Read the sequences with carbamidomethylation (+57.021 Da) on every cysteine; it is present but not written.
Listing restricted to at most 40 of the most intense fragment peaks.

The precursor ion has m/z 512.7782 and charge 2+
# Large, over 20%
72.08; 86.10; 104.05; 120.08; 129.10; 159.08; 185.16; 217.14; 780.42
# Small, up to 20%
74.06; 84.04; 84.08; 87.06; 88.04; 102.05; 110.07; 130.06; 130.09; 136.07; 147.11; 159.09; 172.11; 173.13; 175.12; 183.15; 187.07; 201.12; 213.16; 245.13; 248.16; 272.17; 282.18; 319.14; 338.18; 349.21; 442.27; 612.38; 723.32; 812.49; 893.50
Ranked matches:
- MLGFNLTTK (99%)
Theoretical neutral mass: 1023.5423 Da; Error: -0.4 ppm; Cleavages seen: 5 of 8; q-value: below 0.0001; From protein: Succinate--CoA ligase [GDP-forming] subunit beta, mitochondrial (SUCLG2, A0A671V0Y0); Residues: 142-150; Organism: Sparus aurata
Assignments: {"147.11": "y1", "248.16": "y2", "349.21": "y3", "780.42": "y7", "893.50": "y8", "245.13": "b2", "129.10": "y1-H2O", "130.09": "y1-NH3", "217.14": "a2", "319.14": "int(GFN)", "74.06": "immonium T", "84.08": "immonium K-NH3", "86.10": "immonium L/I", "87.06": "immonium N", "104.05": "immonium M", "120.08": "immonium F"}

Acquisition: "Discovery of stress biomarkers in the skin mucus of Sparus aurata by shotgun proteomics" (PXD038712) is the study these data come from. Source species: Sparus aurata. Recorded for this sample: material: skin mucus; treatment: hypoxia. The digestion used trypsin. Spectrometer: Q Exactive.